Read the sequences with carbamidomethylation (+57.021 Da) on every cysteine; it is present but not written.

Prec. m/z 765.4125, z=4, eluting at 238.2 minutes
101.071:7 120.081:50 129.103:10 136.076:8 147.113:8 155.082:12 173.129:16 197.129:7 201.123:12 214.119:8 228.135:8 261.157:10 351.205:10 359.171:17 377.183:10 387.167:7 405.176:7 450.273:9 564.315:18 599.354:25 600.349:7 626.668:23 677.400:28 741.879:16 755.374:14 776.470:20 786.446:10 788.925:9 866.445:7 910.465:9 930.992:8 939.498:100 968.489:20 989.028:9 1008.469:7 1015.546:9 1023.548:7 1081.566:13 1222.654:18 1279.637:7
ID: EAGFPPGVVNIVPGFGPTVGAAISSHPQINK with an M+1 precursor
Match probability: 90%
Alternatives: none in contention
Modifications: none
Calculated mass: 3056.6084 Da
Share of listed intensity explained: 80%
Protein match: Retinaldehyde dehydrogenase 3 (ALDH1A3, P47895)
Protein positions: 222-252
Organism: Homo sapiens
Neutral mass: 3057.621 Da (M+1 peak)
Assignments: 101.071 (immonium Q), 120.081 (immonium F), 129.103 (y1-H2O+), 147.113 (y1+), 155.082 (internal-PG), 173.129 (internal-TV-CO), 197.129 (internal-VP), 201.123 (internal-TV), 214.119 (internal-VN), 228.135 (internal-NI), 261.157 (y2+), 351.205 (internal-PPGV), 359.171 (internal-PGFG), 377.183 (a4+), 387.167 (b4-H2O+), 405.176 (b4+), 450.273 (internal-PPGVV), 564.315 (internal-PPGVVN), 599.354 (y5+), 626.668 (y19+++), 755.374 (b8+), 788.925 (y16++), 910.465 (y8+), 930.992 (y19-NH3++), 939.498 (y19++), 968.489 (b10+), 989.028 (y20++), 1023.548 (y9+), 1081.566 (b11+), 1222.654 (y12+)

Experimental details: This one is from Homo sapiens. Experimental condition: material: cell line; strain: OVISE. Protease used: trypsin. Acquired with HCD fragmentation.